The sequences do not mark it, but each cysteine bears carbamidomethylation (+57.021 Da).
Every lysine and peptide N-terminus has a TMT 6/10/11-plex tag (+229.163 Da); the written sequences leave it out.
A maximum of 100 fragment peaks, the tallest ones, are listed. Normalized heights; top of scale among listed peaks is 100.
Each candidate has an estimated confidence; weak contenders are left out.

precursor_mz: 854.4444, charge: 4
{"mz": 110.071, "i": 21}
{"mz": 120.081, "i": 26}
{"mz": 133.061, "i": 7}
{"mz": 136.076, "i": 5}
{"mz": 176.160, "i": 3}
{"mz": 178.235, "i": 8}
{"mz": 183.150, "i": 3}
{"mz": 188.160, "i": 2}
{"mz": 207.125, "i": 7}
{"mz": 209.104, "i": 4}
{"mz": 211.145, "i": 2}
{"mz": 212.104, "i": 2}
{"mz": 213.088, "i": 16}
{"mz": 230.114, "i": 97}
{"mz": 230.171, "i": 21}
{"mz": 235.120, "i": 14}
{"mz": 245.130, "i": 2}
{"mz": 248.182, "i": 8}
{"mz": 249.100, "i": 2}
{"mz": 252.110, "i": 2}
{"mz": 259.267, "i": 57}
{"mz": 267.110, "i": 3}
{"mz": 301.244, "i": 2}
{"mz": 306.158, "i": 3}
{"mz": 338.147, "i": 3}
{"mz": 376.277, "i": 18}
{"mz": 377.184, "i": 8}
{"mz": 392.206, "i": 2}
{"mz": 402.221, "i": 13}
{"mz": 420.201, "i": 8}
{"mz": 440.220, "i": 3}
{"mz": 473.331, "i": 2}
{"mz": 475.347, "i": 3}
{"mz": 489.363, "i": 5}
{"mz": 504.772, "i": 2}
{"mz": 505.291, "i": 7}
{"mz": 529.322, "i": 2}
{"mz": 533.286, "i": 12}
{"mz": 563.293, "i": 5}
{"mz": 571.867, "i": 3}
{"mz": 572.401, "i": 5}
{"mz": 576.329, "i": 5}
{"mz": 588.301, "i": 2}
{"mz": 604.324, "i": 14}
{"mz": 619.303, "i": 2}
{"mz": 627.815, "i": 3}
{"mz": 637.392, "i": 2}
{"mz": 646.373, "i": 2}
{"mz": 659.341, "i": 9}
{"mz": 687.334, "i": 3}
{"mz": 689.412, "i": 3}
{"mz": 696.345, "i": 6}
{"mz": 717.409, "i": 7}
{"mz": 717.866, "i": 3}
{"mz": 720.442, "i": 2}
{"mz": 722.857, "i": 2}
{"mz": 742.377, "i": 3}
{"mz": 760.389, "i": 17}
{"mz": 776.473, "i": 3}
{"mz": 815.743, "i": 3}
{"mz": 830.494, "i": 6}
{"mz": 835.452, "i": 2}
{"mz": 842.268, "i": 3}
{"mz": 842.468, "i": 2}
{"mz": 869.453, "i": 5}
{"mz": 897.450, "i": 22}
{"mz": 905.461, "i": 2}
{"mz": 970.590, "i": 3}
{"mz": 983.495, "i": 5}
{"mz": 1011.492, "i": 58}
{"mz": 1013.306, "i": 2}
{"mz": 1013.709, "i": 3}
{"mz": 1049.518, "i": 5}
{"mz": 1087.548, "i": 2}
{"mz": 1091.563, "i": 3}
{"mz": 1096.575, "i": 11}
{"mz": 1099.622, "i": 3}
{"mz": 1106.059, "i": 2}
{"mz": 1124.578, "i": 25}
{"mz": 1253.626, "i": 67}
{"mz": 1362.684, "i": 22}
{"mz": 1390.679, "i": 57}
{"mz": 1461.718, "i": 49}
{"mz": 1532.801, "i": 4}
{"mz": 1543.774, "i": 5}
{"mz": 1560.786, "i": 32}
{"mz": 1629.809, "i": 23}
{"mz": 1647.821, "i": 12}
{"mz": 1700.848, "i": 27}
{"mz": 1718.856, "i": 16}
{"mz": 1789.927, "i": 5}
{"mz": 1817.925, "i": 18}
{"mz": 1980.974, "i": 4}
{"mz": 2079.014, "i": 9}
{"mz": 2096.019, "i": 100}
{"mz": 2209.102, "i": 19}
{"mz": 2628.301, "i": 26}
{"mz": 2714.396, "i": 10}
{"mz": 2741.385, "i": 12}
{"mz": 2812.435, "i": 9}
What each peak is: 133.061 y1 +N; 230.114 y2 +P; 377.184 y3 +F; 402.221 b2 +GD; 588.301 b3 +W; 659.341 b4 +A; 760.389 b5 +T; 897.450 b6 +H; 1011.492 b7 +N; 1124.578 b8 +I; 1253.626 b9 +E; 1390.679 b10 +H; 1461.718 b11 +A; 1560.786 b12 +V; 1647.821 b13 +S; 1718.856 b14 +A; 1817.925 b15 +V; 1980.974 b16 +Y; 2096.019 b17 +D; 2209.102 b18 +I; 2628.301 b23; 2741.385 b24 +L; 2812.435 b25 +A; 212.104 y2-H2O; 213.088 y2-NH3; 742.377 b5-H2O; 440.220 b6-H2O(2+); 687.334 b10-NH3(2+); 1629.809 b13-H2O; 1700.848 b14-H2O; 1362.684 b24-NH3(2+); 869.453 a6; 983.495 a7; 1096.575 a8; 1532.801 a12; 1789.927 a15; 183.150 internal IP-CO; 207.125 internal PH-CO; 209.104 internal HA; 211.145 internal IP; 235.120 internal PH; 245.130 internal FP; 249.100 internal EH-H2O; 252.110 internal HN; 267.110 internal EH; 306.158 internal PHA; 338.147 internal EHA; 420.201 internal PHAGG; 533.286 internal PHAGGL; 110.071 Imm-H; 120.081 Imm-F; 136.076 Imm-Y; 230.171 tag ion
Proposed sequence: GDWATHNIEHAVSAVYDIPHAGGLAILFPN (high, 99%)
Mods: only the fixed ones
Precursor mass error: +3.7 ppm
Intensity explained: 79%
Bonds covered: 23 of 29
Protein: Probable NADH-dependent butanol dehydrogenase 1 (yugJ, O05239)
Protein positions: 262-291
Peptide ends: one end was not made by the enzyme
Order taken from the database: G1-D2, P19-G23

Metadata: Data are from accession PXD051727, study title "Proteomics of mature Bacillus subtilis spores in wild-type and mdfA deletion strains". Origin (species): Bacillus subtilis PY79. Recorded for this sample: strain: PY79; material: mature spores; extract: high pH reversed-phase peptide fraction; fraction: 6. The protease here was trypsin. Mass spectrometer: Orbitrap Fusion.